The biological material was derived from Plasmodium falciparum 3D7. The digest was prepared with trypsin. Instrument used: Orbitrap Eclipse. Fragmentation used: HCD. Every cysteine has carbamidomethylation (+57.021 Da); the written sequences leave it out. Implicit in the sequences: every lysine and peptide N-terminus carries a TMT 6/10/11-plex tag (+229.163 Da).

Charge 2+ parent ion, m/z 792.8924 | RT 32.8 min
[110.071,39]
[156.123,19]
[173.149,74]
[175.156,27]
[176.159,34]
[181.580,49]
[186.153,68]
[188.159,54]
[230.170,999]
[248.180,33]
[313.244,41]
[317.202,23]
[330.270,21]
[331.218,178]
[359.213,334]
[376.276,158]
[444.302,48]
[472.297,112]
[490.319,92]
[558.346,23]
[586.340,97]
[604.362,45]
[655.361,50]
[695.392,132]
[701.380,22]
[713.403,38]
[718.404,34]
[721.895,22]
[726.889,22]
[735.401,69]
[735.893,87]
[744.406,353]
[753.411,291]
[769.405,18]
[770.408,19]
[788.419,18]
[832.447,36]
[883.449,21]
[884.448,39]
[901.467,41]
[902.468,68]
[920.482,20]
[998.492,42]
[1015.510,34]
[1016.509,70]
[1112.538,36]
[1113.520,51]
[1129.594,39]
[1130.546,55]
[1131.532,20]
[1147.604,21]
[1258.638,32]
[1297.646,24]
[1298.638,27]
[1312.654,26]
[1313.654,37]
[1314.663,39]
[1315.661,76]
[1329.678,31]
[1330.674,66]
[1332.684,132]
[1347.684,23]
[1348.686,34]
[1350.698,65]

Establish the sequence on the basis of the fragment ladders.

A neutral mass of 1583.770 Da follows from the precursor at m/z 792.8924 with charge 2+.

y series (read from the C-terminus; start 19.018, water plus a proton):
y1 376.276: +357.258 = K(+229.16)
y2 490.319: +114.043 = N
y3 604.362: +114.043 = N
y4 718.404: +114.042 = N
y5 832.447: +114.043 = N
Going from the last y ion to the whole peptide (MH+): 752.33 = a gap (residues unknown)

b fragments, read from the N-terminus, starting with one proton (1.007):
b1 359.213: +358.206 = E with the terminal +229.16
b2 472.297: +113.084 = L/I
b3 586.340: +114.043 = N

From b 586.340, y 832.447 and the neutral mass: 167.00 = S(+79.97)

The peptide assignment is ELNS[Phospho]NNNNK, for which the calculated mass is 1583.771 Da. These steps cannot tell L from I.

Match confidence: 0.99
Assignments: 230.170 is intact tag | 359.213 is b1 | 331.218 is a1 | 376.276 is y1 | 472.297 is b2 | 586.340 is b3 | 490.319 is y2 | 655.361 is b4-H3PO4 | 444.302 is a2 | 604.362 is y3 | 901.467 is y6-H3PO4 | 832.447 is y5 | 718.404 is y4 | 1015.510 is y7-H3PO4 | 558.346 is a3 | 701.380 is y4-NH3 | 883.449 is b6-H3PO4 | 769.405 is b5-H3PO4